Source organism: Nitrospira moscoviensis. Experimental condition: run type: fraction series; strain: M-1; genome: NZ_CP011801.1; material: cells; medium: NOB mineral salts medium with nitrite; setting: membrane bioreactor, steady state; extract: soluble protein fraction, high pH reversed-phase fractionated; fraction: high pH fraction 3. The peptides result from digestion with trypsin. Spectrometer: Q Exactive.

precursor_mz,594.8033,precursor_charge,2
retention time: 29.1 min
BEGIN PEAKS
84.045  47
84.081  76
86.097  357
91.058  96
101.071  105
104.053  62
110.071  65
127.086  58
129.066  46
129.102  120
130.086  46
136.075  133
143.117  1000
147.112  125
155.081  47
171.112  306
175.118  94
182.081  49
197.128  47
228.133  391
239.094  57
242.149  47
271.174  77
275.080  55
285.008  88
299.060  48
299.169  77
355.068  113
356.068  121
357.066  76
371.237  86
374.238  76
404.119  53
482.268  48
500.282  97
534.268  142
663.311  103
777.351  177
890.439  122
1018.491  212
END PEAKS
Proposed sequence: AVGALNEC(cam)NIK
Assignment confidence: 0.99
Modified residues: carbamidomethylation on C8 | Bond coverage: 8 of 10 | From protein: Phosphoenolpyruvate mutase (pepM, A0A0K2G853) | Location: 332-342 | Order not shown by the fragments: A1-V2, N9-I10
Marked peaks: 147.112 (y1); 374.238 (y3); 534.268 (y4); 663.311 (y5); 777.351 (y6); 890.439 (y7); 1018.491 (y9); 171.112 (b2); 228.133 (b3); 299.169 (b4); 129.102 (y1-H2O); 130.086 (y1-NH3); 143.117 (a2); 271.174 (a4); 101.071 (internal GA-CO); 129.066 (internal GA); 242.149 (internal GAL); 275.080 (internal C(cam)N); 404.119 (internal NEC(cam)); 84.045 (imm(E-H2O)); 84.081 (imm(K-NH3)); 86.097 (imm(L/I))